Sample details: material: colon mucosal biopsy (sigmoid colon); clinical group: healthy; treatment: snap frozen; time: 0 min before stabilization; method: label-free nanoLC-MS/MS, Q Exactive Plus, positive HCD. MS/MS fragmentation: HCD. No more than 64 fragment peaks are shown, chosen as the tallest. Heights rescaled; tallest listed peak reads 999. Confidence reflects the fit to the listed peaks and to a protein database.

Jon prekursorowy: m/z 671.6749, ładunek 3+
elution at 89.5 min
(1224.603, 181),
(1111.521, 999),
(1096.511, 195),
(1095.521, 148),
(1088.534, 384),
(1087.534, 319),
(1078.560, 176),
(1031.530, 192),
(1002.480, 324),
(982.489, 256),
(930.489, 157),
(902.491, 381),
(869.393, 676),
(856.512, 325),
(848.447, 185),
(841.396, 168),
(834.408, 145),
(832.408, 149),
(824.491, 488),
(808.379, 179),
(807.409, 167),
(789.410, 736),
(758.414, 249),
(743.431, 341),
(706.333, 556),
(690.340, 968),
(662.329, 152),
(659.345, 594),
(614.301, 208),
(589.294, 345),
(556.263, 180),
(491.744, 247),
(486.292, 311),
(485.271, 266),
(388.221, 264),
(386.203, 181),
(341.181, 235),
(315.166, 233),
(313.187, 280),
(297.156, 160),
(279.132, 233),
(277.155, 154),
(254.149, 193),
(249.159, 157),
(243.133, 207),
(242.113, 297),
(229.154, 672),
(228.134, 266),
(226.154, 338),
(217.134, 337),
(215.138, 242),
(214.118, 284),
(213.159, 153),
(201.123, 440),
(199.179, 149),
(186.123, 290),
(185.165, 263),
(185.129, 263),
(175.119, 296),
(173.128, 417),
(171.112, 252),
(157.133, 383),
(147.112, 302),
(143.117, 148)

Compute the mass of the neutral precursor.
2012.003 Da = 3 × (m/z − 1.00728).

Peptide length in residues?
A total of 18 residues.

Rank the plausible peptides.
#1 SRPYMAYLEIVTSNGPSK [0.99]

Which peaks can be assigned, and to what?
y1 at 147.112, GPS internal at 242.113, y3-H2O at 313.187, y8-H2O++ at 386.203, y4 at 388.221, b8++ at 491.744, b9++ at 556.263, y6 at 589.294, y7 at 690.340, b6 at 706.333, y8 at 789.410, a7 at 841.396, b7 at 869.393, y9 at 902.491, b8 at 982.489, y10 at 1031.530, b9 at 1111.521, b10 at 1224.603

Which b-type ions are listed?
b6, b7, b8, b9 and b10.

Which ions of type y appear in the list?
y1, y4, y6, y7, y8, y9 and y10.

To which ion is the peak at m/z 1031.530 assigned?
m/z 1031.530 corresponds to y10, i.e. the last 10 residues (EIVTSNGPSK), charge 1+.

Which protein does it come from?
Chymase (CMA1, P23946), residues 32 to 49.